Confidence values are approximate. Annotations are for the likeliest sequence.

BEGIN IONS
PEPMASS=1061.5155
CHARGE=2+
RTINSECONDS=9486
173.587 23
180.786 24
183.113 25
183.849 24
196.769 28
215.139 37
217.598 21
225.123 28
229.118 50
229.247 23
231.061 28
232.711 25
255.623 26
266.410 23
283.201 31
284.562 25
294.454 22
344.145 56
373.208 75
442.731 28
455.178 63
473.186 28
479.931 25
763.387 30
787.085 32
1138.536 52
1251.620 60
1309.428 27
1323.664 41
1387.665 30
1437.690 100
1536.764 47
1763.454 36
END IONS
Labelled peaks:
y3 +PEK: 373.208
y9: 1138.536
y10 +I: 1251.620
y12 +DA: 1437.690
y13 +V: 1536.764
b4: 473.186
b2-H2O: 225.123
b4-H2O: 455.178
a2: 215.139
internal LD: 229.118
internal DD: 231.061
internal LDD: 344.145
Rank 1: ELDDLVDAIVENFFEPEK [good, 90%]
Modified residues: none
Precursor mass error: +0.5 ppm
Bond coverage: 6 of 17
From protein: Phosphoglucomutase 2 (pgm2, A0A8C4IV70)
Residues: 590-607
Species: Dicentrarchus labrax
Measured neutral mass: 2121.016 Da

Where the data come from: The biological material was derived from Dicentrarchus labrax. Experimental condition: material: liver; time: 85 days of feeding. Digestion was done with trypsin. These spectra were measured on Q Exactive.